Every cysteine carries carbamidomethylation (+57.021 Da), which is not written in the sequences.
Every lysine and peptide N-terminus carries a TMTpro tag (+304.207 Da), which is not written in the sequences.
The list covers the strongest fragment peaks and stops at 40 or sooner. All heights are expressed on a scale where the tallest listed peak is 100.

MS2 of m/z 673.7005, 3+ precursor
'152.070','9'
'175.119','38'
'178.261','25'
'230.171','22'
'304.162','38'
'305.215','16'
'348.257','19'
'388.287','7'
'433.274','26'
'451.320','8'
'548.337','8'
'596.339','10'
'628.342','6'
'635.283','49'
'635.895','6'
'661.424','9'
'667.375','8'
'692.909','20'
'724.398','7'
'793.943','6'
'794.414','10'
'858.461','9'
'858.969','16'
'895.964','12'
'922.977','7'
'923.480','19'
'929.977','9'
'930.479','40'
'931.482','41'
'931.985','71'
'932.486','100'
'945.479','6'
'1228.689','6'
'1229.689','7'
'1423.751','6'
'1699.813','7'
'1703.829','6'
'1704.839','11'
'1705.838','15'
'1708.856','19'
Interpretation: QYAGLKDMAEER
Conf.: high
Mods: only the fixed ones | Formula: C75[13C]14H145N19[15N]4O27S | Calculated mass: 2018.0752 Da | Mass error: +2.2 ppm | Bonds covered: 8 of 11 | Protein: Spectrin beta chain, erythrocytic (Sptb, P15508) | Location: 1663-1674 | Organism: Mus musculus | Stretches of unproven order: L5-D7, M8-A9
Fragment assignments: 635.283 = y5, 175.119 = y1, 304.162 = y2, 433.274 = b1, 692.909 = b7^2+, 858.969 = b10^2+ isotope, 305.215 = cleaved tag, 596.339 = b2, 661.424 = LKD internal, 858.461 = b10^2+, 667.375 = b3, 724.398 = b4, 793.943 = b9^2+, 1423.751 = y10

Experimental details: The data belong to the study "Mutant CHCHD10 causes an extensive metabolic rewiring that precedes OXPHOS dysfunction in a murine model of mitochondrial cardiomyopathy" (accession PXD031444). The sample was sourced from Mus musculus. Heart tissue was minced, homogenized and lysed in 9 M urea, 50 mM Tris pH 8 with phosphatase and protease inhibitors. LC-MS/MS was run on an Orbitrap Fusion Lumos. Recorded for this sample: material: heart. Protein digestion was performed with trypsin. Acquired on Orbitrap Fusion Lumos with HCD.